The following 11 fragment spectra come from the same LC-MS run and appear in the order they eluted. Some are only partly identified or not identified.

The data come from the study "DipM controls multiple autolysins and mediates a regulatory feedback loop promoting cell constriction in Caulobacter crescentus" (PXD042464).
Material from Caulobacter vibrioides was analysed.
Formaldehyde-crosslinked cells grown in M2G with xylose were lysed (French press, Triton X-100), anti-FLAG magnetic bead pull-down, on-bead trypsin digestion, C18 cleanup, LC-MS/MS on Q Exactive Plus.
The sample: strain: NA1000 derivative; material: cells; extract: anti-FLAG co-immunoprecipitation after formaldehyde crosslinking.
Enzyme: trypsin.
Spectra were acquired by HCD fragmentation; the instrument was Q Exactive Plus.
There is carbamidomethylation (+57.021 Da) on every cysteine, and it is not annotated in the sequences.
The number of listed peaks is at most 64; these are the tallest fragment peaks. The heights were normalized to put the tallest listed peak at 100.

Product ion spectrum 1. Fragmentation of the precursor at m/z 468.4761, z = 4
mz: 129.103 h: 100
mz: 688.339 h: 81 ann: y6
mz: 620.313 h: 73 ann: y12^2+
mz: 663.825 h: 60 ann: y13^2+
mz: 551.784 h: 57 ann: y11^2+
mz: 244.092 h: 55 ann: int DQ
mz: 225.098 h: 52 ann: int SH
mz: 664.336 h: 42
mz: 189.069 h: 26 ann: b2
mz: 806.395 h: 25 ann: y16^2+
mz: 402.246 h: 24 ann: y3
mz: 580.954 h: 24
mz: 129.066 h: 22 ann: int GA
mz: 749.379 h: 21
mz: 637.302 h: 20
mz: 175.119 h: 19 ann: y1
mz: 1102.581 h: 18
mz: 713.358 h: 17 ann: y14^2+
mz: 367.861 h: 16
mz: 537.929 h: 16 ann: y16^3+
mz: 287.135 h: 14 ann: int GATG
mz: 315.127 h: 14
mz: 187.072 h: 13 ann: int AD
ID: MGADAVSHGATGKGNDQVR (secure)

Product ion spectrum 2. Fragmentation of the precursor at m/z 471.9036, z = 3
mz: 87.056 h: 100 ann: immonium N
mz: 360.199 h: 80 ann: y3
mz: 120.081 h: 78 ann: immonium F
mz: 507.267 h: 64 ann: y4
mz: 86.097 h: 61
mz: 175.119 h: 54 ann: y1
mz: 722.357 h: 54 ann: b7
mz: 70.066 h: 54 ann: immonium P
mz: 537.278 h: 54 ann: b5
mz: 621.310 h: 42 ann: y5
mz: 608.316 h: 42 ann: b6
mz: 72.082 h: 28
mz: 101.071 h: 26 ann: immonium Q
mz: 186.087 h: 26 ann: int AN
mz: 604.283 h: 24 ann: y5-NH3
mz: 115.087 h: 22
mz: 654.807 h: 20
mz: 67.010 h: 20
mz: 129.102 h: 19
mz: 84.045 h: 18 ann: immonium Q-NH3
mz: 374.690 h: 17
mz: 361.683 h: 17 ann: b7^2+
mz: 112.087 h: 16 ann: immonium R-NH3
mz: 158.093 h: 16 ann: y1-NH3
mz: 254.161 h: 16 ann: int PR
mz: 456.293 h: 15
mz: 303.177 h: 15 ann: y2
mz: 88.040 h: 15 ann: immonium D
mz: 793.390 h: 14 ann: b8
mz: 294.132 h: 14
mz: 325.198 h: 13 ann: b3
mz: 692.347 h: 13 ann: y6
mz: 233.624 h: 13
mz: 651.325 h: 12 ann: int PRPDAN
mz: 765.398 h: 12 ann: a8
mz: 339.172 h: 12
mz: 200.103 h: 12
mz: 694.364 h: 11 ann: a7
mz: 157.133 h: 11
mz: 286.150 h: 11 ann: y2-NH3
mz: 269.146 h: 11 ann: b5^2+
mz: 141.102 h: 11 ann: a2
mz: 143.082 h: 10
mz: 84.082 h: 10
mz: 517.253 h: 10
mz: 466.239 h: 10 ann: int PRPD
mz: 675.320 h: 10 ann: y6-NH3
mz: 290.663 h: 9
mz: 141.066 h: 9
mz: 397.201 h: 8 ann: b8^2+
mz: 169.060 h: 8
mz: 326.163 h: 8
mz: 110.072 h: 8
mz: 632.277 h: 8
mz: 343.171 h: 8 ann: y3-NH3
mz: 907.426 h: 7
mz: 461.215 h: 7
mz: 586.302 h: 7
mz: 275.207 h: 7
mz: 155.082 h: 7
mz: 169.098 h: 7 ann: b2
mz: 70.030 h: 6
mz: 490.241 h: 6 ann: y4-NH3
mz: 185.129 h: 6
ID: APRPDANANFGQR (secure)

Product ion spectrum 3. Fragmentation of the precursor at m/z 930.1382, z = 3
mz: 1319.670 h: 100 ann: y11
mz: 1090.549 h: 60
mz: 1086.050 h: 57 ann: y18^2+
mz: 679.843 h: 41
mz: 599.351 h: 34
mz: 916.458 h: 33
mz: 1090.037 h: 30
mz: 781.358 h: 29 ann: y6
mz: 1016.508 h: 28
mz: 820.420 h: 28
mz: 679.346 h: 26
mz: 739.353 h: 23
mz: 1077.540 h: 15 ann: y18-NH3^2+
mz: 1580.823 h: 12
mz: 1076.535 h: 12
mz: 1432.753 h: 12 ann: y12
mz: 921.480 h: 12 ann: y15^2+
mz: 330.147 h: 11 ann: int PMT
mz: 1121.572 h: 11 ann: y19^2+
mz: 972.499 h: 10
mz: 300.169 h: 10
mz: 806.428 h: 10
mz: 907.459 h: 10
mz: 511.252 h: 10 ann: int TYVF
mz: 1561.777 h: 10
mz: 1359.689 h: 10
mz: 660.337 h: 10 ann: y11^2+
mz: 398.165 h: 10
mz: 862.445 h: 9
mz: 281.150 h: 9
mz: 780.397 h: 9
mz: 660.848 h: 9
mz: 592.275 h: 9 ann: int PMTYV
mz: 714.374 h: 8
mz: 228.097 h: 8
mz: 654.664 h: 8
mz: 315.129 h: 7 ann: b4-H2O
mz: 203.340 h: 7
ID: STSGTLAPMTYVFIPANKKPETCFK (probable)

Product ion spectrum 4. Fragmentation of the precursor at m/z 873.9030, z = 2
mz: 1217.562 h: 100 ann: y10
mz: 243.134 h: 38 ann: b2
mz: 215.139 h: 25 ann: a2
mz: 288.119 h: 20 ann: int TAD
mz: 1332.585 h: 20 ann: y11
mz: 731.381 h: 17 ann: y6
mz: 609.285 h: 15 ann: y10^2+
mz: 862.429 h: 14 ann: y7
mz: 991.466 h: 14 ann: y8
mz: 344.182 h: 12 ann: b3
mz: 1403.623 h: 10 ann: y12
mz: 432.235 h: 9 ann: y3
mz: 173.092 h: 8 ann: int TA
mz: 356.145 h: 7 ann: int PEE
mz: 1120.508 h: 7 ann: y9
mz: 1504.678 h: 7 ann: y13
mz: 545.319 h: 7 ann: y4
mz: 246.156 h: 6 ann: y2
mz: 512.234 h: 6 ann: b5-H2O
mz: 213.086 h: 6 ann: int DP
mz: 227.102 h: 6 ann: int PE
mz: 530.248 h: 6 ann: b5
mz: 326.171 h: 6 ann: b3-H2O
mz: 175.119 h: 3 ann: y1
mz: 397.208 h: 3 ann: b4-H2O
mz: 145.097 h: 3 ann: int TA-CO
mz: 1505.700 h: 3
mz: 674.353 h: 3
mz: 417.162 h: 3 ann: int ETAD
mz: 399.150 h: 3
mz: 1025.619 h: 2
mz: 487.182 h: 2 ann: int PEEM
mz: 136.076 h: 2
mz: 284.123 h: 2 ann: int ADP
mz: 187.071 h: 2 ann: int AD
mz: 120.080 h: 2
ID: LETADPEEMGEIWAR (secure)

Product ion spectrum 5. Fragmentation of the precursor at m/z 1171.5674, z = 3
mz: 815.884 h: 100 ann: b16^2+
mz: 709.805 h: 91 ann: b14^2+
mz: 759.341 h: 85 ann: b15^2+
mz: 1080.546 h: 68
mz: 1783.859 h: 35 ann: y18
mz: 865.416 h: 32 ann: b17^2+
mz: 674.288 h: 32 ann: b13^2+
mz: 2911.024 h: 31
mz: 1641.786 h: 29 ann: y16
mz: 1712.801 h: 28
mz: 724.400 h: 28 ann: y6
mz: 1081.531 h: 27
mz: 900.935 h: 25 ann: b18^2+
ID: HGPTSEWDTAAGHAVLVAAGGAFTQPDGSPFLYGK (probable)

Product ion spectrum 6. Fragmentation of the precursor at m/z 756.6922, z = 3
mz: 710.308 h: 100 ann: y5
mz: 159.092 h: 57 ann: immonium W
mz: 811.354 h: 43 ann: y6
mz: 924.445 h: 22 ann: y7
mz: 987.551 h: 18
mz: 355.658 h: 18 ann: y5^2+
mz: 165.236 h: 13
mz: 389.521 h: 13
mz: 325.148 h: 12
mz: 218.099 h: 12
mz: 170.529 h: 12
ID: WMGLGDGDKDVAVLTPMFCR (uncertain)

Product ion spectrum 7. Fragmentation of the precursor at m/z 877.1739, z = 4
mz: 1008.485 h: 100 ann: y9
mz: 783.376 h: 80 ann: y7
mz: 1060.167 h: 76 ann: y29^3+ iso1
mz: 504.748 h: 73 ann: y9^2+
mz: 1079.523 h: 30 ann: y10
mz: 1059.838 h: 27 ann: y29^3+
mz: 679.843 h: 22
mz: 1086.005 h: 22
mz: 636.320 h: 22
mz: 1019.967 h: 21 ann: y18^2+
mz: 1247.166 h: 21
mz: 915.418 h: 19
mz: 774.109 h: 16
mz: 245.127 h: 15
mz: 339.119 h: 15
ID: SGALGGGVGPWWDKVPNKFDGWDAPQFEAGGFR (uncertain)

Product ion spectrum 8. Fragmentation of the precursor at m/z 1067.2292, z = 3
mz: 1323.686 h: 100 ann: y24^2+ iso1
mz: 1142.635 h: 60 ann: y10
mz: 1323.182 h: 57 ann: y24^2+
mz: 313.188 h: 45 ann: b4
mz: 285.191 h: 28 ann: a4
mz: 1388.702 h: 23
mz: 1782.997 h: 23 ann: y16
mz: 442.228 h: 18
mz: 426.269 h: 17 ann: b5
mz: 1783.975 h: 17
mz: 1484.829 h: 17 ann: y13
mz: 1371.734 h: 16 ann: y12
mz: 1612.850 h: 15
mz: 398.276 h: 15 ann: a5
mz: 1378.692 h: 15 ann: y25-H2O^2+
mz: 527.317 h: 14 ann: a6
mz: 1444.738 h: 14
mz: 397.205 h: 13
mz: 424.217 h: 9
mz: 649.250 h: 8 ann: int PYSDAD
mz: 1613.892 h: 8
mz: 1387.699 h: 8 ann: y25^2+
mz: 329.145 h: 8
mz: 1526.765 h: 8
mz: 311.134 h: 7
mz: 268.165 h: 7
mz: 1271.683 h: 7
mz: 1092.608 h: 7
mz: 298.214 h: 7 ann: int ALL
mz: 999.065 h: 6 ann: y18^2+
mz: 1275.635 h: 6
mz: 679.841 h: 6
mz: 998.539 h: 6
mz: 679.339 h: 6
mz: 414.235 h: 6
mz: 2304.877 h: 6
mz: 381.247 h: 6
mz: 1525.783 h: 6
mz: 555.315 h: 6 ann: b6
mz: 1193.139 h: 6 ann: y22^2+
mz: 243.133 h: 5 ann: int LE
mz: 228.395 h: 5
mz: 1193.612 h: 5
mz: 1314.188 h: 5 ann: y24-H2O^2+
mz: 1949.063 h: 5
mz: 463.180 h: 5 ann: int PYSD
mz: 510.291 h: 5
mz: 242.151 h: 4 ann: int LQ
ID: GAALLEPYSDADTLGLQLTQPEQGLALMKR (probable)

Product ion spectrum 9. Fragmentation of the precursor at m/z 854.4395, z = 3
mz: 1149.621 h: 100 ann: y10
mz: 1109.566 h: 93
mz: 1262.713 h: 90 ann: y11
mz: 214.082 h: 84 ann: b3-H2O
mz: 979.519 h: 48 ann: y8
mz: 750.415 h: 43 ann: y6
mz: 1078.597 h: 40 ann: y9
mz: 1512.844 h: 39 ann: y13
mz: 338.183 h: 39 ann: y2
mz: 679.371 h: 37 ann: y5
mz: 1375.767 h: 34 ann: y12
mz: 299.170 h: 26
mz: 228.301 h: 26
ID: GSSLDGAFNEAHILAVTQAIVEYR (probable)

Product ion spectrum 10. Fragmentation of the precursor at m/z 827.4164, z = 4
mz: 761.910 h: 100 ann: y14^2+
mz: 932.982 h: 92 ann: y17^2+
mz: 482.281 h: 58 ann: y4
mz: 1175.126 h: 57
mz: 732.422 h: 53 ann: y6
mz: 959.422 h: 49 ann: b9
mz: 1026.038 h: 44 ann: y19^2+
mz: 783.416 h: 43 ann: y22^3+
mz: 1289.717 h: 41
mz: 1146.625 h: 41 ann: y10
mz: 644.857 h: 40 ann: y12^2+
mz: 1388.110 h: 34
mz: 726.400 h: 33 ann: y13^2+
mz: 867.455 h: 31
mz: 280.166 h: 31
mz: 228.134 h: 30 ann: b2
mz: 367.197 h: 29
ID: VQQSSDWGAPSLSVDQVAYAASDVLHLHGLR (probable)

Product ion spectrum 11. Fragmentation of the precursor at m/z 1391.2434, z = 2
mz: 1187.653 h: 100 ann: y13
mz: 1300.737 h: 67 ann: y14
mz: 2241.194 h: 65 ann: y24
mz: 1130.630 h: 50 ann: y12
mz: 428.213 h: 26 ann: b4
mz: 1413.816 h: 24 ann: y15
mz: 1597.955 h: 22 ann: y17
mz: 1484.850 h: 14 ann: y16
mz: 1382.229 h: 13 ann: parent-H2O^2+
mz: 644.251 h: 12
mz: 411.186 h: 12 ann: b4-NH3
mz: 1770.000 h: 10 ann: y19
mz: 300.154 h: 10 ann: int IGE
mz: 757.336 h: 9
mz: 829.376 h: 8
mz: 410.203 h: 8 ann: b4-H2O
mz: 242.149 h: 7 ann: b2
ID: QIGELPTSGEGDLAILGPGTGFGVAGLVR (probable)